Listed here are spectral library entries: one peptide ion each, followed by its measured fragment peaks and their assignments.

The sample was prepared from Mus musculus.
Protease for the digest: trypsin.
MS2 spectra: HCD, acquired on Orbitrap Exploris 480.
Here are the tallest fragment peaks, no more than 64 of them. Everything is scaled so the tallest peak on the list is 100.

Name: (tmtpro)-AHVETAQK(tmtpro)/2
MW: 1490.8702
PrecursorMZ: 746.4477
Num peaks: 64
174.1536 4
179.1705 6
209.1404 14 int HV-CO
230.1712 26
232.1783 9
233.1812 20
237.1359 9 int HV
248.1950 6
283.1549 6
305.2153 36 intact tag
348.2574 22 a1
351.2047 5
352.1756 6
376.2527 70 b1
388.2895 8
451.3219 44 y1
485.3184 21 a2
513.3128 93 b2
540.3389 13
543.8006 5
552.3157 5
553.2963 5
562.3547 7 y2-NH3
579.3821 32 y2
584.3864 25 a3
612.3818 51 b3
650.4200 28 y3
713.4325 5 a4
718.4402 19
724.4355 5
737.9402 8
741.4258 54 b4
751.4671 42 y4
824.4622 16 b5-H2O
842.4752 22 b5
862.4997 9 y5-H2O
880.4316 6
880.5099 56 y5
885.5165 6 a6
895.5006 10 b6-H2O
913.5103 26 b6
955.5040 4
956.5019 9
961.5154 7
979.5793 39 y6
1013.5740 6 a7
1041.5688 30 b7
1059.5831 12
1116.6382 32 y7
1187.6780 8
1259.7136 5
1260.7172 7
1262.7186 7
1312.7378 8
1313.7292 16
1314.7294 16
1317.7455 6
1318.7488 8
1329.7600 26
1330.7521 73
1331.7491 100
1334.7568 33
1335.7589 39
1336.7645 44
Posterior probability: 99%

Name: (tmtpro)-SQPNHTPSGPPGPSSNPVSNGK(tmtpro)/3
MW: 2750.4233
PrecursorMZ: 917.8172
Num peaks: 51
141.3862 20
158.9307 19
159.5930 17
173.8641 19
186.0775 20
189.5086 16
191.0056 15
224.1039 25
230.1715 33
237.8502 16
292.2495 17
300.2614 16
340.6087 17
370.5068 16
396.1889 21
420.7386 24
434.7348 40 b5 2+
451.3210 22 y1
462.2567 22
463.2475 32
471.2612 21
485.2589 83 b6 2+
508.3459 53 y2
520.3088 77 b2
551.3624 20
596.8087 22 b9-H2O 2+
605.8130 23 b9 2+
619.2853 19
637.2959 46
709.4184 100 y4
712.2847 22
723.3948 27
731.4041 69 b4
771.4202 49 y13 2+
783.7216 20
840.4704 39 a5
868.4613 92 b5
905.5416 92 y6
924.4547 42
925.4852 28
941.5148 23 a6
957.4764 22
969.5123 74 b6
993.1356 19
1104.4675 20
1125.7528 21
1210.6265 25 b9
1290.7037 27 y10
1444.7797 48 y12
1598.8533 23 y14
2691.7712 23
Posterior probability: 99%

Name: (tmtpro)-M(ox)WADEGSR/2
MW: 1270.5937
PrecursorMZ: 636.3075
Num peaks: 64
136.0762 4
158.0932 8 y1-NH3
159.1336 3
175.1198 16 y1
177.0122 3
179.1707 4
179.6376 3
230.1715 13
232.1782 5
233.1815 6
245.1258 9 y2-NH3
248.1952 4
277.2208 5
302.1476 4 y3-NH3
305.2161 11 intact tag
319.1739 22 y3
373.1847 13
388.2532 5
388.2888 5
430.2064 7 y4-H2O
431.1905 3 y4-NH3
432.1982 6
448.2172 65 y4
451.3225 11
503.2351 5
515.2598 4
517.2392 5
520.3229 32
556.3106 4
563.2468 4 y5
587.3064 8
604.3079 100 p-CH4SO 2+
612.3375 3
628.7960 3
634.2810 4 y6
638.3328 3 b2
645.3715 4 b3-CH4SO
739.5365 3
760.3995 26 b4-CH4SO
803.3353 10 y7-NH3
820.3613 12 y7
824.4005 4 b4
862.1249 3
877.0075 3
889.4413 6 b5-CH4SO
963.5238 3
988.1071 3
1029.4489 6
1030.4476 7
1035.4631 4
1045.4750 15
1046.4728 44
1047.4719 67
1052.4902 26
1074.4711 3
1076.4707 3
1077.4733 3
1110.4729 6
1110.6461 3
1111.4709 8
1114.4775 6
1115.6530 3
1117.6506 4
1135.6644 5
Posterior probability: 99%